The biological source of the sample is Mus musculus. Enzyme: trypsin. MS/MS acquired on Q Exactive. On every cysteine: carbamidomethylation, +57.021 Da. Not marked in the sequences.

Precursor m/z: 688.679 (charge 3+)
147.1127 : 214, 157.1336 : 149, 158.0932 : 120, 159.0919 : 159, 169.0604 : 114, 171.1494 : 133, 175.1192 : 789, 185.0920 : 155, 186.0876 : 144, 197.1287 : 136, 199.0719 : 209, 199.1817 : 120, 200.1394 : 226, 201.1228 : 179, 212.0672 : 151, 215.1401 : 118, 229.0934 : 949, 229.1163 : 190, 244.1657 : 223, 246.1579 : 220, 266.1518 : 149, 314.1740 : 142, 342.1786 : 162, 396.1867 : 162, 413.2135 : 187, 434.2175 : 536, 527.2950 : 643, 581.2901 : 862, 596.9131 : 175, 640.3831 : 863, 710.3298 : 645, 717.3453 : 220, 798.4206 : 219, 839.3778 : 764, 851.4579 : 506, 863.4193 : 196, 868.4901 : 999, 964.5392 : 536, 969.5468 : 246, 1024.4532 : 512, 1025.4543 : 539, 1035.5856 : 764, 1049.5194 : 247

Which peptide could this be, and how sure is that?
AARLDILDTAGQEEFGAMR
Certainty: confident, 99%

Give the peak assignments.
* 158.09 = y1-17
* 175.12 = y1
* 186.09 = internal GQ
* 434.22 = y4
* 527.30 = b5
* 581.29 = y5
* 640.38 = b6
* 710.33 = y6
* 839.38 = y7
* 851.46 = b8-17
* 868.49 = b8
* 969.55 = b9
* 1024.45 = y9
* 1025.45 = y9 M+1

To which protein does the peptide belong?
Ras-related protein R-Ras2 (Rras2, P62071), residues 61 to 79.

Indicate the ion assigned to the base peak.
For m/z 868.4901, the assignment is b8: the first 8 residues (AARLDILD), charge 1+.

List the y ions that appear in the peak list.
y1, y4, y5, y6, y7 and y9.